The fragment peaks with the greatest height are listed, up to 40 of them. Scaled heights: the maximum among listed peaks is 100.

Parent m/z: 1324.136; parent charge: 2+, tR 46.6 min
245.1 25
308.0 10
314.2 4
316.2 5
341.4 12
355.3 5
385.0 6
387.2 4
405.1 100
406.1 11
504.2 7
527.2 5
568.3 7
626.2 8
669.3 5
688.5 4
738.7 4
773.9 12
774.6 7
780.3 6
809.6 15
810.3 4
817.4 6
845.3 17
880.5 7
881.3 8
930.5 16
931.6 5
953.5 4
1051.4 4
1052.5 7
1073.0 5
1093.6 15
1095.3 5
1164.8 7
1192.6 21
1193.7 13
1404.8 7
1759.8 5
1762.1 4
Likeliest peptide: AVEIHHGWYVPDAAAAAPSEAVPM[Oxidation]AA
Certainty: good
Modifications: oxidation on M24
Chemical formula: C119H175N31O36S
Calculated monoisotopic mass: 2646.2537 Da
Intensity explained: 65%
Cleavages seen: 11 of 25
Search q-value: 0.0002
Order not fixed by the main ion series: A1-W8, P11-D12, P18-A21, M24-A26
Fragment assignments: 308.0 is y3+ | 387.2 is y4-H2O+ | 405.1 is y4+ | 406.1 is y4+ iso1 | 504.2 is y5+ | 669.3 is b6-H2O+ | 773.9 is b14++ | 809.6 is b15++ | 845.3 is b16++ | 880.5 is b17++ | 930.5 is b8+ | 931.6 is b8+ iso1 | 1093.6 is b9+ | 1164.8 is a10+ | 1192.6 is b10+ | 1193.7 is b10+ iso1 | 1404.8 is b12+ | 1759.8 is b17+

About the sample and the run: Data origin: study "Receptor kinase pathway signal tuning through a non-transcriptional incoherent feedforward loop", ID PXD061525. The sample derives from Arabidopsis thaliana. Conditions of this sample: treatment: CLE45 peptide; material: roots; dose: 20 nM; time: 3 h treatment; extract: anti-GFP immunoprecipitate, gel lane 15-250 kDa. Protein cleavage by trypsin. The instrument in this experiment was Orbitrap Fusion. MS2 resolution: low (0.5 m/z tolerance).